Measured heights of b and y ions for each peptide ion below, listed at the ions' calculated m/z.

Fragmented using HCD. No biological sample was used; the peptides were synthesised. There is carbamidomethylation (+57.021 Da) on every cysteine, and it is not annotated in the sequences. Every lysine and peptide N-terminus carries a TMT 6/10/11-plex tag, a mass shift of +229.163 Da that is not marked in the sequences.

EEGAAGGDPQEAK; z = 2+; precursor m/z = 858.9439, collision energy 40
801.467 : 100 (y(5))
916.421 : 67 (b(8))
447.313 : 46 (y(2))
359.213 : 45 (b(1))
376.276 : 43 (y(1))
616.314 : 40 (b(4))
488.255 : 35 (b(2))
545.277 : 32 (b(3))
576.355 : 19 (y(3))
687.351 : 18 (b(5))
744.373 : 8 (b(6))
1030.537 : 6 (y(8))

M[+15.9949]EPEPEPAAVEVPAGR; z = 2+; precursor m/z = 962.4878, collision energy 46
400.230 : 100 (y(4))
499.299 : 89 (y(5))
966.537 : 61 (y(10))
175.119 : 54 (y(1))
1192.632 : 28 (y(12))
232.140 : 15 (y(2))
377.206 : 15 (b(1))
628.341 : 15 (y(6))
732.344 : 12 (b(4))
798.447 : 11 (y(8))
727.410 : 10 (y(7))
1418.727 : 10 (y(14))
958.439 : 9 (b(6))
869.484 : 8 (y(9))
303.178 : 7 (y(3))
1095.579 : 3 (y(11))
1321.675 : 1 (y(13))

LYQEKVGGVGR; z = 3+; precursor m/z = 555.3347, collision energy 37
661.375 : 100 (y(10)²⁺)
667.398 : 87 (b(8)²⁺)
745.443 : 79 (b(10)²⁺)
560.842 : 65 (b(5)²⁺)
175.119 : 56 (y(1))
343.254 : 48 (b(1))
451.293 : 41 (y(7)²⁺)
716.932 : 39 (b(9)²⁺)
610.376 : 33 (b(6)²⁺)
445.252 : 32 (y(5))
579.843 : 32 (y(9)²⁺)
638.887 : 27 (b(7)²⁺)
506.318 : 26 (b(2))
544.320 : 25 (y(6))
763.419 : 22 (b(4))
634.376 : 17 (b(3))
515.814 : 16 (y(8)²⁺)
388.230 : 8 (y(4))
232.140 : 7 (y(2))
1030.621 : 6 (y(8))
901.578 : 4 (y(7))
1158.679 : 4 (y(9))
1321.743 : 4 (y(10))
331.209 : 3 (y(3))

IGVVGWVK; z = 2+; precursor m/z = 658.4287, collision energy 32
718.445 : 100 (y(4))
499.344 : 95 (b(3))
973.603 : 91 (y(7))
376.276 : 78 (y(1))
817.513 : 74 (y(5))
343.254 : 72 (b(1))
598.413 : 69 (b(4))
400.276 : 45 (b(2))
475.344 : 45 (y(2))
841.513 : 36 (b(6))
655.434 : 35 (b(5))
940.582 : 34 (b(7))
661.423 : 25 (y(3))
916.582 : 14 (y(6))

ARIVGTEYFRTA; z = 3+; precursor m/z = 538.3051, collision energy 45
478.790 : 100 (b(7)²⁺)
657.336 : 35 (y(5))
285.700 : 32 (b(3)²⁺)
191.103 : 27 (y(2))
494.272 : 26 (y(4))
560.322 : 26 (b(8)²⁺)
944.447 : 20 (y(8))
347.204 : 14 (y(3))
786.378 : 13 (y(6))
633.856 : 10 (b(9)²⁺)
956.573 : 7 (b(7))
1043.516 : 7 (y(9))
887.426 : 5 (y(7))
363.745 : 3 (b(5)²⁺)
570.393 : 2 (b(3))
1119.636 : 2 (b(8))
335.234 : 1 (b(4)²⁺)

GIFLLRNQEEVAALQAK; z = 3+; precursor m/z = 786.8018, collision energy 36
447.313 : 100 (y(2))
835.975 : 99 (b(13)²⁺)
715.396 : 92 (y(11)²⁺)
575.371 : 85 (y(3))
800.456 : 81 (b(12)²⁺)
376.276 : 80 (y(1))
764.938 : 55 (b(11)²⁺)
688.456 : 53 (y(4))
759.493 : 48 (y(5))
830.530 : 46 (y(6))
660.428 : 40 (b(4))
892.517 : 36 (b(14)²⁺)
650.882 : 33 (b(9)²⁺)
956.546 : 33 (b(15)²⁺)
773.512 : 30 (b(5))
400.276 : 29 (b(2))
547.344 : 25 (b(3))
287.192 : 24 (b(1))
929.613 : 24 (b(6))
465.310 : 23 (b(6)²⁺)
980.065 : 18 (y(15)²⁺)
1058.641 : 13 (y(8))
1429.800 : 13 (b(10))
522.332 : 12 (b(7)²⁺)
992.065 : 12 (b(16)²⁺)
586.361 : 10 (b(8)²⁺)
849.989 : 7 (y(13)²⁺)
906.531 : 7 (y(14)²⁺)
1036.607 : 7 (y(16)²⁺)
288.189 : 5 (y(3)²⁺)
793.447 : 5 (y(12)²⁺)
1187.683 : 5 (y(9))
1670.943 : 5 (b(13))
1300.757 : 4 (b(9))
1599.906 : 4 (b(12))
1784.027 : 4 (b(14))
344.731 : 3 (y(4)²⁺)
1315.742 : 3 (y(10))
1528.869 : 3 (b(11))
1043.656 : 2 (b(7))
1171.715 : 2 (b(8))
1912.085 : 2 (b(15))
224.160 : 1 (y(2)²⁺)

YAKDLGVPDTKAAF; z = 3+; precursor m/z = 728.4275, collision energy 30
603.368 : 100 (b(7)²⁺)
468.781 : 76 (b(4)²⁺)
553.834 : 63 (b(6)²⁺)
978.546 : 63 (y(7))
709.408 : 42 (b(9)²⁺)
766.466 : 24 (y(5))
489.777 : 21 (y(7)²⁺)
525.323 : 16 (b(5)²⁺)
1247.720 : 13 (y(10))
393.234 : 11 (b(1))
1205.729 : 11 (b(7))
896.024 : 8 (y(13)²⁺)
1106.661 : 8 (b(6))
665.418 : 5 (y(4))
860.506 : 5 (y(12)²⁺)
881.493 : 5 (y(6))
1134.636 : 5 (y(9))
464.271 : 3 (b(2))
936.555 : 3 (b(4))